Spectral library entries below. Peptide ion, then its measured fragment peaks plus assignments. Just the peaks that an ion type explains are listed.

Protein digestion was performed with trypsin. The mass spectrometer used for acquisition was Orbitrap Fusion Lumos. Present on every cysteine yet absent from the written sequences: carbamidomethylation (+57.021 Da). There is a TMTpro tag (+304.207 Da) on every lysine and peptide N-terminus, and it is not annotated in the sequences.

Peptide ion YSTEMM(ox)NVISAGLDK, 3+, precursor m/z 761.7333
[785.397,100] b4+;
[451.320,73] y1+;
[916.437,64] b5+;
[566.347,60] y2+;
[736.452,55] y4+;
[894.519,46] y6+;
[807.491,23] y5+;
[1007.606,23] y7+;
[679.429,20] y3+;
[1063.476,17] b6+;
[262.085,17] internal M(ox)N;
[1177.516,16] b7+;
[468.277,14] b1+;
[305.214,13] intact tag;
[656.351,13] b3+;
[136.075,12] imm Y;
[393.124,9] internal MM(ox)N;
[1276.582,7] b8+;
[361.153,6] internal M(ox)NV;
[279.081,5] internal MM(ox);
[888.447,5] a5+
Match confidence: 99%

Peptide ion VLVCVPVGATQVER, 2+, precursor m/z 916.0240
[404.283,100] b1+;
[956.512,98] y9+;
[1427.763,85] y13+;
[1215.614,70] y11+;
[517.366,58] b2+;
[1314.682,55] y12+;
[875.529,52] b5+;
[616.435,51] b3+;
[776.467,43] b4+;
[376.288,35] a1+;
[305.214,27] intact tag;
[1055.580,26] y10+;
[175.118,19] y1+;
[907.012,15] prec-H2O++;
[760.390,13] y7+;
[939.482,12] y9-NH3+;
[748.466,11] a4+;
[1071.655,10] b7+;
[847.540,10] a5+
Match confidence: 99%

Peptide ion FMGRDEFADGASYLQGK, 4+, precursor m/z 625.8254
[508.340,100] y2+;
[794.871,88] b12++;
[785.865,72] b12-H2O++;
[136.075,67] imm Y;
[687.325,49] b9++;
[451.319,37] y1+;
[636.398,37] y3+;
[715.835,33] b10++;
[751.353,32] b11++;
[619.372,31] y3-NH3+;
[876.903,24] b13++ isotope;
[876.396,18] b13++;
[867.896,16] b13-NH3++;
[305.214,16] intact tag;
[520.762,12] b6++;
[867.399,12] b13-H2O++;
[594.296,9] b7++;
[456.239,6] b5++
Match confidence: 99%

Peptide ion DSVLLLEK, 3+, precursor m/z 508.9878
[719.425,100] b4+;
[606.341,93] b3+;
[580.362,61] y2+;
[451.320,49] y1+;
[693.446,30] y3+;
[507.272,29] b2+;
[832.508,28] b5+;
[578.346,19] a3+;
[562.350,12] y2-H2O+;
[691.431,8] a4+;
[420.241,8] b1+;
[588.331,7] b3-H2O+;
[199.180,6] internal LL-CO;
[305.213,5] intact tag;
[806.532,5] y4+;
[281.679,5] y2-H2O++;
[215.138,4] internal LE-CO;
[804.512,4] a5+;
[227.175,4] internal LL;
[489.262,3] b2-H2O+;
[675.433,2] y3-H2O+;
[243.133,2] internal LE;
[479.280,1] a2+;
[788.520,1] y4-H2O+;
[347.225,1] y3++
Match confidence: 99%